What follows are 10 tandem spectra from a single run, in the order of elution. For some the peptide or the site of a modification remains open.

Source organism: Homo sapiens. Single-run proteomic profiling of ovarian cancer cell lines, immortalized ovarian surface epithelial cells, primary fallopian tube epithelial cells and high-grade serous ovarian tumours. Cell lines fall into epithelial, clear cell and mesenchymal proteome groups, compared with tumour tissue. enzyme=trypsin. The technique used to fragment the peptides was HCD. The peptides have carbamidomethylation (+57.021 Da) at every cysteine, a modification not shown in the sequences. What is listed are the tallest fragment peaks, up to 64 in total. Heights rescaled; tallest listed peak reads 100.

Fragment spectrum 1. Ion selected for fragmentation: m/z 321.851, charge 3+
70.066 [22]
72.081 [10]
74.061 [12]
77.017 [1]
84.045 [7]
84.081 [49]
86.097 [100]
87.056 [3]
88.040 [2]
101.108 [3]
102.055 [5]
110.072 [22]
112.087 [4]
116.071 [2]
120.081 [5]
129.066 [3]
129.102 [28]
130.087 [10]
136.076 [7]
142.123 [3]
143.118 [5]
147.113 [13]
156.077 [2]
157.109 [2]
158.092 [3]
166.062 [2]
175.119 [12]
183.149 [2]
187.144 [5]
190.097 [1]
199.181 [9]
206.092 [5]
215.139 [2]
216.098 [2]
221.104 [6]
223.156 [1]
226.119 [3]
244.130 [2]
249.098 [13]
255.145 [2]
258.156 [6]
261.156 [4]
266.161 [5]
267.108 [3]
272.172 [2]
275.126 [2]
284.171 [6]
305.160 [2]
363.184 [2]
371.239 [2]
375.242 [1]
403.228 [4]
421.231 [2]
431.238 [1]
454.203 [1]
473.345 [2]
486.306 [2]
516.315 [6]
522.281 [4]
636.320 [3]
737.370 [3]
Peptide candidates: {"LLTNTHHK": "99%"}
Backbone bonds with an ion: 6 of 7 | Measured neutral mass: 962.531 Da
Matched peaks: 86.097 immonium L/I | 84.081 immonium K-NH3 | 129.102 y1-H2O | 110.072 immonium H | 147.113 y1 | 74.061 y1++ | 130.087 y1-NH3 | 199.181 a2 | 284.171 y2 | 187.144 internal LT-CO | 266.161 y2-H2O | 522.281 y4 | 87.056 immonium N | 636.320 y5 | 737.370 y6 | 101.108 immonium K | 216.098 internal TN | 215.139 internal LT | 421.231 y3 | 275.126 internal HH | 454.203 internal TNTH

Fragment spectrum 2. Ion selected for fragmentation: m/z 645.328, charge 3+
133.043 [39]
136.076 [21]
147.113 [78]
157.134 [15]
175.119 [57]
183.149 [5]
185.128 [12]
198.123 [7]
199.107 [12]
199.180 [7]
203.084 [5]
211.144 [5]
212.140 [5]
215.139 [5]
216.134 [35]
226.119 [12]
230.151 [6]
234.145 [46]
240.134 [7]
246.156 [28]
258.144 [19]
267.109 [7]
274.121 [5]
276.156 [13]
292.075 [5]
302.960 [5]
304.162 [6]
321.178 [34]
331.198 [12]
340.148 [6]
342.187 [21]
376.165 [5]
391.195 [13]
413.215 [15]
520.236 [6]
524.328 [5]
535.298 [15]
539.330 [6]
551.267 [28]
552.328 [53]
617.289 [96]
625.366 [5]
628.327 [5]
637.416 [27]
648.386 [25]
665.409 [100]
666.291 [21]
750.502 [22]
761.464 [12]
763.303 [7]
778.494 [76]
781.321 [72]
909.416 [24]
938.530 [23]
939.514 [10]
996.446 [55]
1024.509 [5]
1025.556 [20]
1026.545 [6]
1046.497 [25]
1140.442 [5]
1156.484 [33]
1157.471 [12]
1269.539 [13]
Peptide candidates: {"QGRPIILCSKDDTESSK": "99%"}
Backbone bonds with an ion: 12 of 16 | Measured neutral mass: 1932.962 Da
Matched peaks: 665.409 b6 | 147.113 y1 | 778.494 b7 | 781.321 y7 | 996.446 y9 | 552.328 b5 | 234.145 y2 | 133.043 immonium C(cam) | 216.134 y2-H2O | 321.178 y3 | 1156.484 y10 | 551.267 y5 | 637.416 a6 | 648.386 b6-NH3 | 909.416 y8 | 938.530 b8 | 750.502 a7 | 666.291 y6 | 342.187 b3 | 1025.556 b9 | 535.298 b5-NH3 | 761.464 b7-NH3 | 763.303 y7-H2O | 376.165 internal CSK | 183.149 internal PI-CO | 211.144 internal PI | 274.121 internal LC | 524.328 a5

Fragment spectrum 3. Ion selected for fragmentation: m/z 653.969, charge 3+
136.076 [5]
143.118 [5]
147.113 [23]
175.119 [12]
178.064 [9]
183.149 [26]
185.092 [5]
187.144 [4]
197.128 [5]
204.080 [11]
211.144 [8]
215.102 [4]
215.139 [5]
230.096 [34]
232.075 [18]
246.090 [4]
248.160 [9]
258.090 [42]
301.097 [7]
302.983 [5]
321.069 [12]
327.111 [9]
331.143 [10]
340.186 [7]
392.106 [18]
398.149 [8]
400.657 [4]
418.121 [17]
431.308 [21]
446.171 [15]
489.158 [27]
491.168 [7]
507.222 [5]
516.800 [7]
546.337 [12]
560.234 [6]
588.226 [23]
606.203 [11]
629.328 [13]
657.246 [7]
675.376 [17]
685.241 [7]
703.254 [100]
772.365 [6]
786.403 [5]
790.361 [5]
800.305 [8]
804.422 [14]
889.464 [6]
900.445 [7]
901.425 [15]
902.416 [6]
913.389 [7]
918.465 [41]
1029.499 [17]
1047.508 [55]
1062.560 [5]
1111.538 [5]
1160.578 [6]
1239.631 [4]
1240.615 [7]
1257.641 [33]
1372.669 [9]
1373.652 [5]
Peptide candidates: {"PCCAVDPIENEEDRKK": "99%"}
Backbone bonds with an ion: 13 of 15 | Measured neutral mass: 1958.885 Da
Matched peaks: 703.254 b6 | 1047.508 y8 | 258.090 b2 | 918.465 y7 | 230.096 a2 | 1257.641 y10 | 489.158 b4 | 183.149 internal PI-CO | 147.113 y1 | 588.226 b5 | 431.308 y3 | 232.075 internal CA | 392.106 internal CCA | 1029.499 y8-H2O | 418.121 b3 | 675.376 y5 | 446.171 internal CAVD | 804.422 y6 | 629.328 y10++ | 321.069 internal CC | 546.337 y4 | 204.080 internal CA-CO | 331.143 internal CAV | 1372.669 y11 | 800.305 b7 | 211.144 internal PI | 913.389 b8 | 900.445 y7-H2O | 340.186 internal PIE | 685.241 b6-H2O | 1240.615 y10-NH3 | 560.234 a5 | 786.403 y6-H2O | 215.102 internal VD | 1239.631 y10-H2O

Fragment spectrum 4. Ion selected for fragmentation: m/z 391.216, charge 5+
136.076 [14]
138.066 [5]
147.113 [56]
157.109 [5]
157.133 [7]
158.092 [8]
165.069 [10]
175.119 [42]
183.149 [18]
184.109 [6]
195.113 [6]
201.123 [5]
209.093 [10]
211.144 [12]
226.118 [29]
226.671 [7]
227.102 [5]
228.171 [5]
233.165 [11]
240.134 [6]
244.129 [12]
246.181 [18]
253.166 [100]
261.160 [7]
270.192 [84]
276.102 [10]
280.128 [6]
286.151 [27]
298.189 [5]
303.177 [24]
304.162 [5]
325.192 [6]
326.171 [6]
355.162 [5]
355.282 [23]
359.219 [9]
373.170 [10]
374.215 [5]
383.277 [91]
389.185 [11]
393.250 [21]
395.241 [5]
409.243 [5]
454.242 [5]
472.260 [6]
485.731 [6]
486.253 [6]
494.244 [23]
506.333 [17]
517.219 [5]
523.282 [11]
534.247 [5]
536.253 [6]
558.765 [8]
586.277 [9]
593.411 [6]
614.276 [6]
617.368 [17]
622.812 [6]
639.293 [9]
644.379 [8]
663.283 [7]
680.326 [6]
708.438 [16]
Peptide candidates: {"LRLPLDKEPARECAQR": "99%"}
Backbone bonds with an ion: 11 of 15 | Measured neutral mass: 1951.044 Da
Matched peaks: 253.166 b2-NH3 | 383.277 b3 | 270.192 b2 | 175.119 y1 | 286.151 y2-NH3 | 303.177 y2 | 494.244 y8++ | 355.282 a3 | 183.149 internal LP-CO | 708.438 b6 | 244.129 internal DK | 211.144 internal LP | 209.093 internal EP-H2O | 373.170 internal DKE | 158.092 y1-NH3 | 558.765 y9++ | 663.283 y5 | 622.812 y10++ | 485.731 y8-NH3++ | 486.253 internal LDKE | 326.171 internal PLD | 680.326 y11++ | 614.276 internal PAREC | 593.411 b5 | 355.162 internal DKE-H2O | 454.242 internal EPAR | 157.109 y1-H2O | 227.102 internal EP | 517.219 y4-NH3 | 374.215 y3 | 534.247 y4

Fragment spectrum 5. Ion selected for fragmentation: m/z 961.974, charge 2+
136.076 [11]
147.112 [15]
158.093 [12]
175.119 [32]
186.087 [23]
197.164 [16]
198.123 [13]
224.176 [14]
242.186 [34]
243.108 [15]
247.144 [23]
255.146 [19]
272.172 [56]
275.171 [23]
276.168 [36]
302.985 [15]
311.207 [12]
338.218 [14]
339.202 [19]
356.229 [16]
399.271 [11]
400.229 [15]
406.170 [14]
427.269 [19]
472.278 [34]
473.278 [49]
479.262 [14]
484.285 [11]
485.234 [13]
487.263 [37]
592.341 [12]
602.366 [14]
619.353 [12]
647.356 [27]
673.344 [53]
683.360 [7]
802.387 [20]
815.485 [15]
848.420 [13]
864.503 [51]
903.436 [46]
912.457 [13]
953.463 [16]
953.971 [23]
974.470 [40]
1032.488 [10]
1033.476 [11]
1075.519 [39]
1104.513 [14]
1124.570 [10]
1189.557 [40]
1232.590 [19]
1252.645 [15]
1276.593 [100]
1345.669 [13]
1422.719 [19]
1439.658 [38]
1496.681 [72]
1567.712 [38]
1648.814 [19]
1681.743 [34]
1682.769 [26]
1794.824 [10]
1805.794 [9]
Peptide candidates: {"KLNAGYSNTATEWSQPR": "99%"}
Backbone bonds with an ion: 16 of 16 | Measured neutral mass: 1921.933 Da
Matched peaks: 1276.593 y11 | 1496.681 y13 | 272.172 y2 | 673.344 y5 | 903.436 y7 | 974.470 y8 | 1189.557 y10 | 1075.519 y9 | 1567.712 y14 | 1439.658 y12 | 487.263 y4 | 1681.743 y15 | 242.186 b2 | 175.119 y1 | 647.356 b6 | 186.087 internal NA | 953.971 p-NH3++ M+1 | 802.387 y6 | 427.269 b4 | 255.146 y2-NH3 | 339.202 b3-NH3 | 1232.590 b12-H2O | 356.229 b3 | 953.463 p-NH3++ | 400.229 y3 | 243.108 internal NAG | 338.218 b3-H2O | 224.176 b2-H2O | 406.170 internal NAGY | 848.420 b8 | 158.093 y1-NH3 | 619.353 a6 | 484.285 b5 | 399.271 a4 | 136.076 immonium Y | 1794.824 y16

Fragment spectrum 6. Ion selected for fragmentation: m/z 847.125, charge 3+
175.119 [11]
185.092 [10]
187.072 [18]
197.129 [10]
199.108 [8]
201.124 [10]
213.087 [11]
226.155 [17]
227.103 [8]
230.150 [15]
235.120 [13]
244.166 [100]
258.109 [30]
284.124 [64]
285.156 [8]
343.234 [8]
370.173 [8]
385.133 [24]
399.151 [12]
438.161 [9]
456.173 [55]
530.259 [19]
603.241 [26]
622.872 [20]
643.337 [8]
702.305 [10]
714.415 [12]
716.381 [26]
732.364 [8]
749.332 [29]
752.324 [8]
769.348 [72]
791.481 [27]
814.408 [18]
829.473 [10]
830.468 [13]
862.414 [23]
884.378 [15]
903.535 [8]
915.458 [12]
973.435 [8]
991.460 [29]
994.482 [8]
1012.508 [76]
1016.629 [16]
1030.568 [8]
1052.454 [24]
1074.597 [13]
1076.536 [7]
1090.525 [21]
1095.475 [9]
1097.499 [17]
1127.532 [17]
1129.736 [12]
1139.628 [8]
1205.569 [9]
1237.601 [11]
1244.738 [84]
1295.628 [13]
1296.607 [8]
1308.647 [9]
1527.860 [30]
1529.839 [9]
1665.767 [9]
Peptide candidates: {"(pyro)-QLTKPRPVILDPADPTGNLGGGDPK": "90%"}
Backbone bonds with an ion: 10 of 24 | Measured neutral mass: 2538.353 Da
Matched peaks: 244.166 y2 | 1244.738 b11 | 1012.508 y11 | 284.124 internal DPA | 1527.860 b14 | 622.872 b11++ | 530.259 y6 | 814.408 y9 | 226.155 y2-H2O | 1127.532 y12 | 1016.629 b9 | 1295.628 y14 | 399.151 internal DPAD | 915.458 y10 | 197.129 a2 | 285.156 internal GNL | 370.173 internal PTGN | 343.234 internal LTK | 903.535 b8 | 643.337 y7

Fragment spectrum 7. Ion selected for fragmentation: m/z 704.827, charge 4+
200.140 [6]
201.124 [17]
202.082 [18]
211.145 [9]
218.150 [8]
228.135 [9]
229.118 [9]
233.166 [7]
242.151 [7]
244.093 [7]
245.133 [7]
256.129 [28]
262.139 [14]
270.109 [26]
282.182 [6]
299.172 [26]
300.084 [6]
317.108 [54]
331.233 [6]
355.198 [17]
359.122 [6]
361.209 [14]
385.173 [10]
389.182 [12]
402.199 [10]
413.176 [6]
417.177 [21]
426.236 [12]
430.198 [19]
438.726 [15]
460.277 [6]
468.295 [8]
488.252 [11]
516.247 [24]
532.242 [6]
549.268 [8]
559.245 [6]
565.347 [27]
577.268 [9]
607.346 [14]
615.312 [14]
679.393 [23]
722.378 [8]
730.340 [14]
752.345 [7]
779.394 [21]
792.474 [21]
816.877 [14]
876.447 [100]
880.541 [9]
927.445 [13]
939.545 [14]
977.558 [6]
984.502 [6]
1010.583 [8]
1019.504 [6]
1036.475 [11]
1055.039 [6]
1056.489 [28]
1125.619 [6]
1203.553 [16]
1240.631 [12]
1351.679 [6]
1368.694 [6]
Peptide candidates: {"SNDLFPVHHLDNNEFCPGDFVVDK with an M+1 precursor": "90%"}
Backbone bonds with an ion: 14 of 23 | Measured neutral mass: 2815.279 Da (M+1 peak)
Matched peaks: 876.447 y8 | 317.108 b3 | 270.109 internal PGD | 516.247 internal PGDFV | 417.177 internal PGDF | 779.394 y7 | 430.198 b4 | 202.082 b2 | 438.726 y8++ | 816.877 b14++ | 607.346 y5 | 361.209 y3 | 262.139 y2 | 615.312 internal PGDFVV | 1036.475 y9 | 402.199 a4 | 577.268 b5 | 549.268 a5 | 722.378 y6 | 752.345 b13++ | 460.277 y4 | 300.084 b3-NH3 | 559.245 b5-H2O

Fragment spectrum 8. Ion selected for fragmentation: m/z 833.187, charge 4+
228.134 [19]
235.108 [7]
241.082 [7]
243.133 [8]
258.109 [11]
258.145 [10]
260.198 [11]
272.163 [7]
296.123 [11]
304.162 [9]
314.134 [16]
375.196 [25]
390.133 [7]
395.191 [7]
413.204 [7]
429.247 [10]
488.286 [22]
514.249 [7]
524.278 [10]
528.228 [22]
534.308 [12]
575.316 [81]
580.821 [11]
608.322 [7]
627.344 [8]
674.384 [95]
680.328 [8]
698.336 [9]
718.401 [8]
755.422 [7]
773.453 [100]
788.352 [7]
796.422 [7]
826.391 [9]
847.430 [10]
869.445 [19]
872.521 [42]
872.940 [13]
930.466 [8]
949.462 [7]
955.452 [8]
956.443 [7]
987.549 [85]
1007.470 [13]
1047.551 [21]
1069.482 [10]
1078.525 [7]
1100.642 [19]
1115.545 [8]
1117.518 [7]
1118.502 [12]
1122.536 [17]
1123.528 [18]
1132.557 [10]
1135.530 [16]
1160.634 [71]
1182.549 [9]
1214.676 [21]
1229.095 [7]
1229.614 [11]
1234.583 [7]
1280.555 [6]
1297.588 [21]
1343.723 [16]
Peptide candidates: {"KYNKPSETVIPESVDGLQ(deam)ENLDVVVSLAER": "70%", "KYNKPSETVIPESVDGLQENLDVVVSLAER with an M+1 precursor": "25%"}
Measured neutral mass: 3328.719 Da
Matched peaks (first sequence): 773.453 y7 | 674.384 y6 | 987.549 y9 | 575.316 y5 | 1160.634 b10 | 872.521 y8 | 375.196 y3 | 488.286 y4 | 528.228 internal PESVD | 1214.676 y11 | 1047.551 b9 | 228.134 internal NL | 1100.642 y10 | 1343.723 y12 | 314.134 internal PSE | 872.940 b16++ | 534.308 b4 | 580.821 b10++ | 1229.614 b22++ | 296.123 internal PSE-H2O | 847.430 b7 | 524.278 b9++ | 304.162 y2 | 243.133 internal LQ(deam) | 1115.545 b20++ | 930.466 b8-H2O | 514.249 internal PSETV | 413.204 internal PESV | 272.163 internal SLA

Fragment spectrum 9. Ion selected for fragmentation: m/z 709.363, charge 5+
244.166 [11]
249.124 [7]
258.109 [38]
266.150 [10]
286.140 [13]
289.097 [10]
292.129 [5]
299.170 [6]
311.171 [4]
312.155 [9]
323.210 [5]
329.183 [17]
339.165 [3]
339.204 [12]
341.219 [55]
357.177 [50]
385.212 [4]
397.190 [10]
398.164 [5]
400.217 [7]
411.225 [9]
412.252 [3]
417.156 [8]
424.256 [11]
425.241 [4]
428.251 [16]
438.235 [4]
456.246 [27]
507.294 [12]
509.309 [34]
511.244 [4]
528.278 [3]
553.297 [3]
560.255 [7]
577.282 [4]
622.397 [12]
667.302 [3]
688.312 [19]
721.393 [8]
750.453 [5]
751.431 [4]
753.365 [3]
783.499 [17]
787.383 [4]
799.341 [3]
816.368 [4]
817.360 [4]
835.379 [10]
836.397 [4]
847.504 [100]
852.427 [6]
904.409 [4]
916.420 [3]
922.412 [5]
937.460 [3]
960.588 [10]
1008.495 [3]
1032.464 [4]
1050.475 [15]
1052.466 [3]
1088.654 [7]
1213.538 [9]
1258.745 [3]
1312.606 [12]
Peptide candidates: {"AGEVVPPAMYQFSQYVCQQTGLQIPQLPAPPK": "99%"}
Backbone bonds with an ion: 16 of 31 | Measured neutral mass: 3541.779 Da
Matched peaks: 847.504 y8 | 341.219 y3 | 357.177 b4 | 258.109 b3 | 509.309 y5 | 456.246 b5 | 688.312 internal PPAMYQ | 329.183 a4 | 428.251 a5 | 286.140 internal GEV | 622.397 y6 | 339.204 internal QIP | 507.294 internal PQLPA | 424.256 y8++ | 244.166 y2 | 960.588 y9 | 289.097 internal CQ | 397.190 internal PPAM | 266.150 internal PPA | 417.156 internal CQQ | 721.393 b8 | 1088.654 y10 | 400.217 internal QTGL | 560.255 internal PPAMY | 852.427 b9 | 299.170 internal GLQ | 750.453 y7 | 292.129 internal YQ | 323.210 y3-H2O | 425.241 internal EVVP | 438.235 b5-H2O | 385.212 internal GEVV | 412.252 y4 | 1258.745 y12 | 339.165 b4-H2O | 553.297 b6

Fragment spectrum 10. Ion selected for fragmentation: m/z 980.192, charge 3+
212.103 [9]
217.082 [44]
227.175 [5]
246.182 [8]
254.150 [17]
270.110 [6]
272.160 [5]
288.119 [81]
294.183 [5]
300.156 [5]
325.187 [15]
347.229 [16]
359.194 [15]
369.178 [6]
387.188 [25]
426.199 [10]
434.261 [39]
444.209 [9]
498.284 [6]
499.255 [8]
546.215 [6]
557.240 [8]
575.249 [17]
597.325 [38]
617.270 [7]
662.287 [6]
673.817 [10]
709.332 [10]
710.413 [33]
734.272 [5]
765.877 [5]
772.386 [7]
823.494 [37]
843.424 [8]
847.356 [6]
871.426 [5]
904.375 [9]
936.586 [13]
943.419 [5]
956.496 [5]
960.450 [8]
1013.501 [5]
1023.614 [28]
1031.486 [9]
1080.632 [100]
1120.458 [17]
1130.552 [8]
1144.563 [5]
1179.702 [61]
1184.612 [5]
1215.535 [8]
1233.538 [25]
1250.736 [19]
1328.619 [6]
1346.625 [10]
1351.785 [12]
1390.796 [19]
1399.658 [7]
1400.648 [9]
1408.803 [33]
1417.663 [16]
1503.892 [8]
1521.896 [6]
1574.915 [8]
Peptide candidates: {"SEAVGMSNQTDLLALGTAVGSILLYSTVK": "99%"}
Backbone bonds with an ion: 24 of 28 | Measured neutral mass: 2937.554 Da
Matched peaks: 1080.632 y10 | 288.119 b3 | 1179.702 y11 | 217.082 b2 | 434.261 y4 | 597.325 y5 | 823.494 y7 | 710.413 y6 | 1408.803 y14 | 1023.614 y9 | 1233.538 b12 | 387.188 b4 | 1250.736 y12 | 1390.796 y14-H2O | 1120.458 b11 | 254.150 internal LGT-H2O | 575.249 b6 | 347.229 y3 | 1417.663 b14 | 359.194 a4 | 936.586 y8 | 1351.785 y13 | 426.199 b5-H2O | 1346.625 b13 | 444.209 b5 | 1400.648 b14-NH3 | 904.375 b9 | 246.182 y2 | 1503.892 y15-H2O | 1215.535 b12-H2O | 1574.915 y16-H2O | 557.240 b6-H2O | 1399.658 b14-H2O | 1521.896 y15 | 270.110 b3-H2O | 662.287 b7 | 1328.619 b13-H2O | 369.178 b4-H2O | 227.175 internal LL | 272.160 internal LGT | 300.156 internal EAV